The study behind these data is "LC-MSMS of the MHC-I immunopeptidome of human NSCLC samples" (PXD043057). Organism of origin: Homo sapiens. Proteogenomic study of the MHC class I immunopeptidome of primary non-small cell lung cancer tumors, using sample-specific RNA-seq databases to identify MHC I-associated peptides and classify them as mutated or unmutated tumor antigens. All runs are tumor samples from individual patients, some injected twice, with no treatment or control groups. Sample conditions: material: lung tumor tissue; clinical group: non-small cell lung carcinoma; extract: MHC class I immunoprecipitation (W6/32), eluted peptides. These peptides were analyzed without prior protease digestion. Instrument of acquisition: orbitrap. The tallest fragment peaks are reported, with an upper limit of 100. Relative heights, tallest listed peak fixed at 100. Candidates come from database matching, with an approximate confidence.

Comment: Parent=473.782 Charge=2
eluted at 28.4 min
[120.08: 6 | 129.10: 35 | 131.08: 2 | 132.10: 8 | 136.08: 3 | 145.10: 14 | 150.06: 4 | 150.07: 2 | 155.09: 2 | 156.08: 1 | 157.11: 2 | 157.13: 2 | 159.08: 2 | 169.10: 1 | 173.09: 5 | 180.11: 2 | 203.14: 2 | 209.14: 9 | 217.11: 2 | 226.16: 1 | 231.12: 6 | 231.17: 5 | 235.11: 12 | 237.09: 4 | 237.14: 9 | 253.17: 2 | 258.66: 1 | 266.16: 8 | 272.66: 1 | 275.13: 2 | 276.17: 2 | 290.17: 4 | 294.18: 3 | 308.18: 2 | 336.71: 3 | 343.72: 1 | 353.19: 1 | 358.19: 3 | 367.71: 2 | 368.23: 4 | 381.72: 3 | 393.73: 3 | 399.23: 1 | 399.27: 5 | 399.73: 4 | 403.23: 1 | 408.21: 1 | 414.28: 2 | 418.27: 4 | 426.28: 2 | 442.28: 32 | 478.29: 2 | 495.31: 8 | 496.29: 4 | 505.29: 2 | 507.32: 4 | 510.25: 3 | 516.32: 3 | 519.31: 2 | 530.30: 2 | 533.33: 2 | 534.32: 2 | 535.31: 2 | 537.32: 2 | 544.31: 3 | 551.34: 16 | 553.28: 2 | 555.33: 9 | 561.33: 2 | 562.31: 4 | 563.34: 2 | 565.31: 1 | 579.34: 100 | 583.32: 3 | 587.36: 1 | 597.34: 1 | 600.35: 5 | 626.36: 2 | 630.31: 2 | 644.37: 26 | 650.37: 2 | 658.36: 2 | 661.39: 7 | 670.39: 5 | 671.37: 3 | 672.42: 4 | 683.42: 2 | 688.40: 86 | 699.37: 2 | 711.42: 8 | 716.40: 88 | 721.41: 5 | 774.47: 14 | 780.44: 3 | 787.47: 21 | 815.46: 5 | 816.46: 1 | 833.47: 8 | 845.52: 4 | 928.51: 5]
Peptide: TAIRHHVL - 0.99
Molecular formula: C42H71N15O10
Monoisotopic mass: 945.5508 Da
Intensity explained: 65%
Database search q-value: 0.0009
Order taken from the database: none
Annotated peaks:
132.10,y1
145.10,a2
173.09,b2
209.14,int(HV-28)
231.17,y2
237.14,int(HV)
275.13,int(HH)
290.17,b5^2
368.23,y3
399.23,b7-18^2
414.28,a4
442.28,b4
478.29,int(AIRH)
505.29,y4
530.30,int(RHHV)
544.31,int(IRHH)
551.34,a5
561.33,b5-18
562.31,b5-17
579.34,b5
644.37,y5-17
661.39,y5
688.40,a6
699.37,b6-17
716.40,b6
774.47,y6
787.47,a7
815.46,b7
845.52,y7